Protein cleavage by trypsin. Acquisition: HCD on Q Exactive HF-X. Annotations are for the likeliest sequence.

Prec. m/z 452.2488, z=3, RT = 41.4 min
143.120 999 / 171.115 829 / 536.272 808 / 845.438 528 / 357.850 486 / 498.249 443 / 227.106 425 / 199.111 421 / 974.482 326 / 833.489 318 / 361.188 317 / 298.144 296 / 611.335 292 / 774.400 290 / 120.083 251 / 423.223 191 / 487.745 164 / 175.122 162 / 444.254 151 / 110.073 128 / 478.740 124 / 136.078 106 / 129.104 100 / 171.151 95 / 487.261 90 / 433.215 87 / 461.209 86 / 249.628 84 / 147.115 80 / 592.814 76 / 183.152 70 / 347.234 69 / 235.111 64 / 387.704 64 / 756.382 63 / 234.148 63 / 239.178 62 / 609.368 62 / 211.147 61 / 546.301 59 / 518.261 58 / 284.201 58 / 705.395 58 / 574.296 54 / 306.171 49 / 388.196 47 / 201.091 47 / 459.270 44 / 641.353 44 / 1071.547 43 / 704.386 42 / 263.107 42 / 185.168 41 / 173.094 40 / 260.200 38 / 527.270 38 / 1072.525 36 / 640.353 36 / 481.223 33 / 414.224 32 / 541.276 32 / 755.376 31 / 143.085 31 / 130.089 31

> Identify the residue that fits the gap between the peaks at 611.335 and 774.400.
The two peaks differ by 163.065; this matches tyrosine (Y), residue mass 163.063.

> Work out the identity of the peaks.
ion	m/z
y1	175.12
y3	361.19
y4	498.25
y4 2+	249.63
y5	611.34
y5 2+	306.17
y6	774.40
y6 2+	387.70
y7	845.44
y7 2+	423.22
y8	974.48
y8 2+	487.75
y9	1071.55
y9 2+	536.27
y9 3+	357.85
y10 2+	592.81
b2	171.12
b3	284.20
y4-NH3	481.22
y8-H2O 2+	478.74
y9-H2O 2+	527.27
a2	143.12
int EA-CO	173.09
int LP-CO	183.15
int PE-CO	199.11
int EA	201.09
int LP	211.15
int PE	227.11
int AY	235.11
int PEA	298.14
int PEAY	461.21
int PEAYL	574.30
imm. H	110.07
imm. Y	136.08

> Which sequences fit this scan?
AVLPEAYLHGER
Assignment confidence: confident